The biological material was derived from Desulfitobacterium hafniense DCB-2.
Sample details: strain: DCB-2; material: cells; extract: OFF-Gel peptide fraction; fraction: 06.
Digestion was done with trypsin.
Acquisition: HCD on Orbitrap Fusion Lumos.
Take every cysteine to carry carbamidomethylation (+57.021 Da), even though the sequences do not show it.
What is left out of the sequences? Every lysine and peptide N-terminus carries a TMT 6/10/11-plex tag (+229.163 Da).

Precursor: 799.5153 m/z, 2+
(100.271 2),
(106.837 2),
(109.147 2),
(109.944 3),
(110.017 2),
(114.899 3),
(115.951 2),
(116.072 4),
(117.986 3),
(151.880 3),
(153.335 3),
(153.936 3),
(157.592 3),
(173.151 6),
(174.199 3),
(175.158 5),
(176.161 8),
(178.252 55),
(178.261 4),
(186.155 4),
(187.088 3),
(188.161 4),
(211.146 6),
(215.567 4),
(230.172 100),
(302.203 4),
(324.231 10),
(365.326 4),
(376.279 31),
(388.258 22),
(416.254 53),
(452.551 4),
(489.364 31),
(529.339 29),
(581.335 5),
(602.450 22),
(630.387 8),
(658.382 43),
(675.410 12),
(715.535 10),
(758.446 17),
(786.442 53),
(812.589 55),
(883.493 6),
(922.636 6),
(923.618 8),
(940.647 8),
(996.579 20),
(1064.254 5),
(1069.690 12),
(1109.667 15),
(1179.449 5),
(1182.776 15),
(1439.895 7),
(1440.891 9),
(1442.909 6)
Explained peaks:
y1 +K	376.279
y2 +L	489.364
y3 +L	602.450
y4 +L	715.535
y5 +P	812.589
y6 +Q	940.647
y7 +E	1069.690
y8 +I	1182.776
b1 +W	416.254
b2 +I	529.339
b3 +E	658.382
b4 +Q	786.442
b5 +P	883.493
b6 +L	996.579
b7 +L	1109.667
y6-NH3	923.618
a1	388.258
a3	630.387
a4	758.446
int(PL)	211.146
int(PLL)	324.231
tag ion	230.172
Peptide: WIEQPLLLK
Estimated confidence: confident
Modified residues: only the fixed ones | Elemental formula: C72[13C]8H130N14[15N]2O17 | Theoretical neutral mass: 1597.0009 Da | Intensity explained: 74% | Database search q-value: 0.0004 | Source protein: DNA mismatch repair protein MutS (mutS, Q24X61) | Protein positions: 305-313 | Species: Desulfitobacterium hafniense | Measured neutral mass: 1597.016 Da | Residues the ladder does not order: none